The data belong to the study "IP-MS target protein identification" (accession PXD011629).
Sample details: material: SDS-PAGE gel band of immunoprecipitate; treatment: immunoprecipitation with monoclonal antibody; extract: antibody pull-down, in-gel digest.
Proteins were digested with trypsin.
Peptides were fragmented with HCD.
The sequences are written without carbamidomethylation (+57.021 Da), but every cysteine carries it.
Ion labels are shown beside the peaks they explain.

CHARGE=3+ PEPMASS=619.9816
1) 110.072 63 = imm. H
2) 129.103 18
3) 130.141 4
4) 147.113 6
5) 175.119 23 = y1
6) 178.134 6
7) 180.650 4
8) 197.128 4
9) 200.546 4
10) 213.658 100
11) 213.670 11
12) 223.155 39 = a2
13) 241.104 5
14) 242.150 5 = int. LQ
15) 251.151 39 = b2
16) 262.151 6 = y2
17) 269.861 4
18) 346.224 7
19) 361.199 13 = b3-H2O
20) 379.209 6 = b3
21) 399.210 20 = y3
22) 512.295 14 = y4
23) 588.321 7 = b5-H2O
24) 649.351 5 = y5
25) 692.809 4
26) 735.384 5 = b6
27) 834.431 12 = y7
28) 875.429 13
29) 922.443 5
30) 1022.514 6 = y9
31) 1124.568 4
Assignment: HLQLNETSTANHIHSR
Confidence: 0.99
PTMs: none; Error: -0.6 ppm; Cleavages seen: 10 of 15; Protein match: Transmembrane protein 41A (TMEM41A, Q96HV5); Organism: Homo sapiens; Precursor neutral mass: 1856.923 Da